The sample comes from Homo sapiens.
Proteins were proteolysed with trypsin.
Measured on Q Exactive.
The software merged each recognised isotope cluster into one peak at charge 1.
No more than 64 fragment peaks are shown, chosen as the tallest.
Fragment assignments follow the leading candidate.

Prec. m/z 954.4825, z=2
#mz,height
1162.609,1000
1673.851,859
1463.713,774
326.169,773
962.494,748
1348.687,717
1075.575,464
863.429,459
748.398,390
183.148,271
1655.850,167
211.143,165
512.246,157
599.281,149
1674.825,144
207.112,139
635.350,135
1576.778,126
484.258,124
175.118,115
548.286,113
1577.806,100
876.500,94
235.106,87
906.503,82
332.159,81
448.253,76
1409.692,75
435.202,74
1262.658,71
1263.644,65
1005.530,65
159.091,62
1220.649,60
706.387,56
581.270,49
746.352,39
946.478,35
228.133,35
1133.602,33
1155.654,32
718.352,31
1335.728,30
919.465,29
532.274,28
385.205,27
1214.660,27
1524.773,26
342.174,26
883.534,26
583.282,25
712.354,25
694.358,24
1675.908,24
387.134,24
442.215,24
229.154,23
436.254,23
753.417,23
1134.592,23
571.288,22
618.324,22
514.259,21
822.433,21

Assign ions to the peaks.
175.118 (y1); 435.202 (y3); 548.286 (y4); 748.398 (y6); 863.429 (y7); 962.494 (y8); 1075.575 (y9); 1162.609 (y10); 1348.687 (y11); 1463.713 (y12); 1576.778 (y13); 1673.851 (y14); 235.106 (b2); 332.159 (b3); 746.352 (b6); 1655.850 (y14-H2O); 207.112 (a2); 718.352 (a6); 183.148 (internal-PL-CO); 211.143 (internal-PL); 326.169 (internal-PLD); 512.246 (internal-PLDW); 599.281 (internal-PLDWS); 159.091 (imm(W))

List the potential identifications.
AYPLDWSIVDSILMER - 0.99

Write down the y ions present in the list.
y1, y3, y4, y6, y7, y8, y9, y10, y11, y12, y13 and y14.

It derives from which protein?
RNA-binding protein 25 (RBM25, P49756), residues 754 to 769.

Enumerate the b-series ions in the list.
b2, b3 and b6.